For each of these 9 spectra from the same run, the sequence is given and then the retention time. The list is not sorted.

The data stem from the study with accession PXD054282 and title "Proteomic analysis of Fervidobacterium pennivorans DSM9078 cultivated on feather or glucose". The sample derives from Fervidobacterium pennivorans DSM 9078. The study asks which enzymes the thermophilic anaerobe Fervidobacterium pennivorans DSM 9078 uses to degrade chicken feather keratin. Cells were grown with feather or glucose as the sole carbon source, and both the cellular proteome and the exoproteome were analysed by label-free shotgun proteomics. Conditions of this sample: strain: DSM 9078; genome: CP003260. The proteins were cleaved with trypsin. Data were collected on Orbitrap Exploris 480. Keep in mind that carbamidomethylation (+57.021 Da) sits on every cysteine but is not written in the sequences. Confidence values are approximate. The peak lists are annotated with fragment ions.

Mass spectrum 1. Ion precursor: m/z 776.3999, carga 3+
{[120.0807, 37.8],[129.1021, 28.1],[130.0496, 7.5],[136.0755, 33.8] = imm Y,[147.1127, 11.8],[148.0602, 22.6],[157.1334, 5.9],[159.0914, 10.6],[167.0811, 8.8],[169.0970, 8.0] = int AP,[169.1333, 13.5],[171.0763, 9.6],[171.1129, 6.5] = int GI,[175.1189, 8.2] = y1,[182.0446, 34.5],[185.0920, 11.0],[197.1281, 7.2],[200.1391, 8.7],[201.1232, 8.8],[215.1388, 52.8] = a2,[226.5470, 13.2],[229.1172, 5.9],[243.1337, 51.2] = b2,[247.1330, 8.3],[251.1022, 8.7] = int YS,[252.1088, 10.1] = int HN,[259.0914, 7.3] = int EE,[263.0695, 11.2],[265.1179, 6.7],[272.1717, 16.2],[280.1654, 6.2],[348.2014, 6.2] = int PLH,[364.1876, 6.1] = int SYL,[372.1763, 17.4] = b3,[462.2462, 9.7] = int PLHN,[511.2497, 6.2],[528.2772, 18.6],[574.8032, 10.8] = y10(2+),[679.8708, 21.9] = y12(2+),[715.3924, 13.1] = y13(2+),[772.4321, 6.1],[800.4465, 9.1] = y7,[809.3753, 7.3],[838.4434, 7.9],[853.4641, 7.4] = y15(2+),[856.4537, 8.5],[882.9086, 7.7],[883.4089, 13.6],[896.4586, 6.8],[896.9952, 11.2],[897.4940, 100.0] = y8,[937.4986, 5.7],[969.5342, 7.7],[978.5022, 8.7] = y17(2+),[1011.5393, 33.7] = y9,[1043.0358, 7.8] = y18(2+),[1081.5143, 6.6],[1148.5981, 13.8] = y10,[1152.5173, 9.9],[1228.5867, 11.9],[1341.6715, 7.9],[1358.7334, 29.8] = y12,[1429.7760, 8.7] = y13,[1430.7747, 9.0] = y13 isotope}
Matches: {"LEEYSYLAPLHNPPNIMGIR": 0.99}
RT: 83.7 min

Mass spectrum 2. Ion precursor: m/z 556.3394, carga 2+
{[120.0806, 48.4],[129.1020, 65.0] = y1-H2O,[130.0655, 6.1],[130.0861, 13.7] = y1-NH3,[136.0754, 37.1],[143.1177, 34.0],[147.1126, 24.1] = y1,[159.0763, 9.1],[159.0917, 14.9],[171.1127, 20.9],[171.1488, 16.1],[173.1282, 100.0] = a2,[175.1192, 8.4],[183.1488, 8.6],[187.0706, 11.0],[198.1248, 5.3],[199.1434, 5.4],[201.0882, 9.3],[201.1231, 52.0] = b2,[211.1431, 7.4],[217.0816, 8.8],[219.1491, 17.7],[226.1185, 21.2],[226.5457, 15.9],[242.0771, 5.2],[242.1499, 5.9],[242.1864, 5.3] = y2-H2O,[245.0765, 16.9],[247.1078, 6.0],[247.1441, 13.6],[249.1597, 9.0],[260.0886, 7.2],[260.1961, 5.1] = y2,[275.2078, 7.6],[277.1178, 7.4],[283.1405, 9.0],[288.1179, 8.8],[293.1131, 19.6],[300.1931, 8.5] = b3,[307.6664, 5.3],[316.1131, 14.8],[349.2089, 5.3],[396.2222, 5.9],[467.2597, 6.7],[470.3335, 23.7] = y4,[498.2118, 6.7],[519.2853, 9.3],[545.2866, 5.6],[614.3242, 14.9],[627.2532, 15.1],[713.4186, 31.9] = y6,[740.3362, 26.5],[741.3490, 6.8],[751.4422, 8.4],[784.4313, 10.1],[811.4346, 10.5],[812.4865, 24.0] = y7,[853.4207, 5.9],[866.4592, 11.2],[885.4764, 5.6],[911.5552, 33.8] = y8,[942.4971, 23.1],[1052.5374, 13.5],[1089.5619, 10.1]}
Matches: {"TVVVNEPILK": 0.99}
RT: 51.2 min

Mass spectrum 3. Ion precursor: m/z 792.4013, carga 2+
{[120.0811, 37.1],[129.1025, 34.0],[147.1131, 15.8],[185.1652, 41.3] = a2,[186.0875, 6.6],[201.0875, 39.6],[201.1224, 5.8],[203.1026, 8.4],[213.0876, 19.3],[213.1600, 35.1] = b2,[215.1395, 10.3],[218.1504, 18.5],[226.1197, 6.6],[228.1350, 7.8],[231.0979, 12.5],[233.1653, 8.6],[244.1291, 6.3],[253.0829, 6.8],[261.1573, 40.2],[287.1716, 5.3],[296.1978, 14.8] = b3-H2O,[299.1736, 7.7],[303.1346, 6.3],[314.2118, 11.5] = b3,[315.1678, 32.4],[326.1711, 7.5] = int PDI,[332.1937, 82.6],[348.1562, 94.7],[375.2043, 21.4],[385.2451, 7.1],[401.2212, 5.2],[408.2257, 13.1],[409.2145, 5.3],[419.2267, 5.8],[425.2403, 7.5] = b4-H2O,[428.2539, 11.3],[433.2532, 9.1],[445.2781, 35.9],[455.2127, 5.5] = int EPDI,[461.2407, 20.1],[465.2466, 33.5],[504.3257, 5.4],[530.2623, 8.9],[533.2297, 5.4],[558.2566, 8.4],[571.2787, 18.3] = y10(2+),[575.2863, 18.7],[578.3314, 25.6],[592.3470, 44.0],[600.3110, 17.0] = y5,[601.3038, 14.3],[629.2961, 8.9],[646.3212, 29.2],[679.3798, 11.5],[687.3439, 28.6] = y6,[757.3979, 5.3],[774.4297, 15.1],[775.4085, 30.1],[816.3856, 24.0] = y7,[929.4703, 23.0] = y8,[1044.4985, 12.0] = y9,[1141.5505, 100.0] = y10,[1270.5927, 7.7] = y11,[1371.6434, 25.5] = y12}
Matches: {"IVTEPDIESPEQAR": 0.99}
RT: 46.1 min

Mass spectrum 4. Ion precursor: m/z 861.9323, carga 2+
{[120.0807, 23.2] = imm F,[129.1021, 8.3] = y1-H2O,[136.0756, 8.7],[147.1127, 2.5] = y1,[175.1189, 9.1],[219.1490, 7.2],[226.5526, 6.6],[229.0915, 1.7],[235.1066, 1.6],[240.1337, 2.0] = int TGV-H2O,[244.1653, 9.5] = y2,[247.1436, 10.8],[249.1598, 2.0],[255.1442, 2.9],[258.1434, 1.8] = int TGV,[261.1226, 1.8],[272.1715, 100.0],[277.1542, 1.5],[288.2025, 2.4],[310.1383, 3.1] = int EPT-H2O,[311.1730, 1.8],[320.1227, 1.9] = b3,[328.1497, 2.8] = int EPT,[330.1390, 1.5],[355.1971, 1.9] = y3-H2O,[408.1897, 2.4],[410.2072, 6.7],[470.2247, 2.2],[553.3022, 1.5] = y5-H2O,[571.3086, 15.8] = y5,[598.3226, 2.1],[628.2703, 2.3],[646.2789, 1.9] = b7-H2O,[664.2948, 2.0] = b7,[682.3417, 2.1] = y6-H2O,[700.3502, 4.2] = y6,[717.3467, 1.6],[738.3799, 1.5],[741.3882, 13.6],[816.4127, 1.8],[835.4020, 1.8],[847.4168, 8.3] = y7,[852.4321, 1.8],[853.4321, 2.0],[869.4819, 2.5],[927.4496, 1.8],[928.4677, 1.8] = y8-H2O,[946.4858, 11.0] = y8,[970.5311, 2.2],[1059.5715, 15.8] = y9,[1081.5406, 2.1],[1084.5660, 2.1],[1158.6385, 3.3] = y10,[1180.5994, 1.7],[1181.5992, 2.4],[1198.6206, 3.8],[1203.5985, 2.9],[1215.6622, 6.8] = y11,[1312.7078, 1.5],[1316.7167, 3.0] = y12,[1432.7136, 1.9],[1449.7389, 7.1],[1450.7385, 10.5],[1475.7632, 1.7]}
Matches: {"GDFSTGVIVFEPTEPK": 0.99}
RT: 79.7 min

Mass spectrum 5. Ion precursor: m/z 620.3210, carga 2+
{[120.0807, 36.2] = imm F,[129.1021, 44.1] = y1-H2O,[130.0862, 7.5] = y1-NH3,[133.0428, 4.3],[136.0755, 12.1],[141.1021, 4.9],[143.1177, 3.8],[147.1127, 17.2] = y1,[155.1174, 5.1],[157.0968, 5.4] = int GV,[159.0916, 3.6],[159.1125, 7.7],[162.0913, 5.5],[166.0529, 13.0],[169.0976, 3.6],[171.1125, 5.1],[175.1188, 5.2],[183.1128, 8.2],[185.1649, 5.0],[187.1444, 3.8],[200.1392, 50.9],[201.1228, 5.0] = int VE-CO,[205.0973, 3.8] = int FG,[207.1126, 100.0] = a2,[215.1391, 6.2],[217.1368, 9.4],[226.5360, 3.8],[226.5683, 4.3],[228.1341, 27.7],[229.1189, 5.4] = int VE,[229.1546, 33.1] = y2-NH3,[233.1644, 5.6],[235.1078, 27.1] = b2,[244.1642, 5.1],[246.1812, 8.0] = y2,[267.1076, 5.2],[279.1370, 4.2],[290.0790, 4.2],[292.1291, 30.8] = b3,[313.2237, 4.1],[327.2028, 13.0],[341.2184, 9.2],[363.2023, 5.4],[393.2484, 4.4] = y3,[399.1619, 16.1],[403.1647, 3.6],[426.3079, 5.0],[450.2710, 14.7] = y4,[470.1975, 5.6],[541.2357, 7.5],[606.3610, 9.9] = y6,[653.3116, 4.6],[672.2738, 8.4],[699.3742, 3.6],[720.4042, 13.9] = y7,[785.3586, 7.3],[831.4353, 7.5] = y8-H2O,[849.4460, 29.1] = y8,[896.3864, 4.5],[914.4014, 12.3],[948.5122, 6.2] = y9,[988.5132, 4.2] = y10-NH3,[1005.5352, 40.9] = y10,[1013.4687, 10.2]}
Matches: {"SFGVENGVGFVK": 0.99}
RT: 62.6 min

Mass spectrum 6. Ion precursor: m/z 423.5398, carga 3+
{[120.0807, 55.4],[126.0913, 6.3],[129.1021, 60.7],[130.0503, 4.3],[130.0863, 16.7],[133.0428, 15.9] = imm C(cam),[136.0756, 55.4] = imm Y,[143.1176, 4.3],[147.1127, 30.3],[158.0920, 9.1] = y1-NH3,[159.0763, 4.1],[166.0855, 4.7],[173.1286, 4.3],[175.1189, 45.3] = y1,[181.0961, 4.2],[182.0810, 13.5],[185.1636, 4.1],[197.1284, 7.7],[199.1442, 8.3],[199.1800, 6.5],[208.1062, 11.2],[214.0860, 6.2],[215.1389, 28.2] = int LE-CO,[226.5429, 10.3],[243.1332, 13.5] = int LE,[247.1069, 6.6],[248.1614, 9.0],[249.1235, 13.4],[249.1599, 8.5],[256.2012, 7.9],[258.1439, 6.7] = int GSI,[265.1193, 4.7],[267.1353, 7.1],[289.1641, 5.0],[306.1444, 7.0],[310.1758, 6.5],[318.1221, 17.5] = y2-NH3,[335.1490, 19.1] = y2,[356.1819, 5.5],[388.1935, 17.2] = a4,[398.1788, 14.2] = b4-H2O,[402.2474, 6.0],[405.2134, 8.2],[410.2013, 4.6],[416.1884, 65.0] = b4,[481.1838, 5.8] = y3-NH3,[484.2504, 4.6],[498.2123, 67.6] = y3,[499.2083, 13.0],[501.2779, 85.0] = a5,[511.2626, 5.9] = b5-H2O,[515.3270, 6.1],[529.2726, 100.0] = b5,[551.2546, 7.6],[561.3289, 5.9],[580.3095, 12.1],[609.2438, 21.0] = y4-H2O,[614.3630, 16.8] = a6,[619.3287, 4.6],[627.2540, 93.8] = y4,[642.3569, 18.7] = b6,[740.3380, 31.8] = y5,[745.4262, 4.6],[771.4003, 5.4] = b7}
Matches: {"RDGSILEYCR": 0.99}
RT: 33.5 min

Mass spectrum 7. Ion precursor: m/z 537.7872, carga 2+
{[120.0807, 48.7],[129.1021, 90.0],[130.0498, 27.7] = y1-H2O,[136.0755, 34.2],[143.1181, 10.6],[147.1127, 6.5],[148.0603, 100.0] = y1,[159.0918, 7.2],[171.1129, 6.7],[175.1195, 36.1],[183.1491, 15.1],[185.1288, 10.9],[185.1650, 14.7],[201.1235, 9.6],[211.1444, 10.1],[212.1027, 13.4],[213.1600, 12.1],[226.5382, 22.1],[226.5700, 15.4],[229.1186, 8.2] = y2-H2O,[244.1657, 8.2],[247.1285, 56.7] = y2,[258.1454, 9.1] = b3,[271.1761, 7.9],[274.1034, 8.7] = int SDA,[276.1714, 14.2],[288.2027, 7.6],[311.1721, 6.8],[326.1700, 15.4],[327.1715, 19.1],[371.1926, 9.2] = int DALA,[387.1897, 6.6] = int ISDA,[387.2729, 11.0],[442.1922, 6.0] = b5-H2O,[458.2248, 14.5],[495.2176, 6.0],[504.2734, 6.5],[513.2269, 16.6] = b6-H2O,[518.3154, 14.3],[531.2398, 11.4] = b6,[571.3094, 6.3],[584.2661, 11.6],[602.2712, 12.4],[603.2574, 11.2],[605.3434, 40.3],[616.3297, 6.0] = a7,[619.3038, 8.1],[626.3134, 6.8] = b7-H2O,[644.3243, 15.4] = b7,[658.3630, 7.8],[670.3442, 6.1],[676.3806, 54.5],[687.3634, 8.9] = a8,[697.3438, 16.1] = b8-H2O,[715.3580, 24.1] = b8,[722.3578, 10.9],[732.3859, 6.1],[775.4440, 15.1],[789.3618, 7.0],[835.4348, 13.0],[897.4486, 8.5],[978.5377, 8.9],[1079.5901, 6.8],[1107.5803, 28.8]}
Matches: {"SGISDALAIVE": 0.99}
RT: 94.4 min

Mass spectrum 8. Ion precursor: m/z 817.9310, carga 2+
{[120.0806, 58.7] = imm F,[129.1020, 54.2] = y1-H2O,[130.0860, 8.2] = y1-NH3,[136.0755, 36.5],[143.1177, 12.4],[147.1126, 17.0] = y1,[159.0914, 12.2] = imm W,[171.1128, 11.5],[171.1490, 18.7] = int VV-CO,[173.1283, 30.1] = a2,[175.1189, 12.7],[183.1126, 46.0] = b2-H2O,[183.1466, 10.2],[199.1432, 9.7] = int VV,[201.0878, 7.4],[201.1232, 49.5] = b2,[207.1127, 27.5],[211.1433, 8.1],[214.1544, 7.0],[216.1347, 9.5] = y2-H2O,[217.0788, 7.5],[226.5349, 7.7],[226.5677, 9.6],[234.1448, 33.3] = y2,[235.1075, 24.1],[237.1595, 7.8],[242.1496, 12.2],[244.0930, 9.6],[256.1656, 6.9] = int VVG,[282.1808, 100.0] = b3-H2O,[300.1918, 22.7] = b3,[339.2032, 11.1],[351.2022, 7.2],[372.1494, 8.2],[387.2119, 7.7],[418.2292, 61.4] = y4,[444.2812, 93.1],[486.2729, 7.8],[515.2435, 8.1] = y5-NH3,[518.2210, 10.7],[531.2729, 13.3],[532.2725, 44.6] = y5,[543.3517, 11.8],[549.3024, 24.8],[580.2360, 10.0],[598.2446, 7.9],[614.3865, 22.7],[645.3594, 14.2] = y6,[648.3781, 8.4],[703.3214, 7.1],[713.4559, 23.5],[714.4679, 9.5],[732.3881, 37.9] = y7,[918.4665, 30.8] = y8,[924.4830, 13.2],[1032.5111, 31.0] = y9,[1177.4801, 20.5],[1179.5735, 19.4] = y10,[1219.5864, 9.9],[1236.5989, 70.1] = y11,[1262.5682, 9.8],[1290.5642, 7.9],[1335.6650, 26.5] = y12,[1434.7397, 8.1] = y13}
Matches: {"VTVVGFNWSINPSSK": 0.99}
RT: 84.1 min

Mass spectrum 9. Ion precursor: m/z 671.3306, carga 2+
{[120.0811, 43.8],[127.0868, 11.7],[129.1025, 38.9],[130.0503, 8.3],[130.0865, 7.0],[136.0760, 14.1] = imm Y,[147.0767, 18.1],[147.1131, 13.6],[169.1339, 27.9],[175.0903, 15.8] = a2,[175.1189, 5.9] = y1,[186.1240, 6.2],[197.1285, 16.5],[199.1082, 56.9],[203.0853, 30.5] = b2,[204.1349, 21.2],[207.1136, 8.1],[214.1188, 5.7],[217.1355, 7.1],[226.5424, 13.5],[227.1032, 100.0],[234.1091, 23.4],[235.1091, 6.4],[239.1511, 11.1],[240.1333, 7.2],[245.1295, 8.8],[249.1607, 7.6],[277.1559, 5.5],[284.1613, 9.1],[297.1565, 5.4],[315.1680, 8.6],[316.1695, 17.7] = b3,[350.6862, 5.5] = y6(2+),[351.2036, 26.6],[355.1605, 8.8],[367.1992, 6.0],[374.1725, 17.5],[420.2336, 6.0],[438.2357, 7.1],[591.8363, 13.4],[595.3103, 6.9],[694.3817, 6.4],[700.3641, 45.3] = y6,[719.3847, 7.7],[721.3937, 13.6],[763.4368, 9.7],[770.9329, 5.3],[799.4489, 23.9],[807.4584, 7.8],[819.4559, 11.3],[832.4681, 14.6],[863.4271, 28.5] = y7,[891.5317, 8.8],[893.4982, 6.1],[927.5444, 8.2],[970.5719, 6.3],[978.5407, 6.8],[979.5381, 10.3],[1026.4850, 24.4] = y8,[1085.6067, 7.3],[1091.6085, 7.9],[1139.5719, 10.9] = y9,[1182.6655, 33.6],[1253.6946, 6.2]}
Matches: {"AMLYYPQ(deam)ELGR": 0.90}
RT: 68.8 min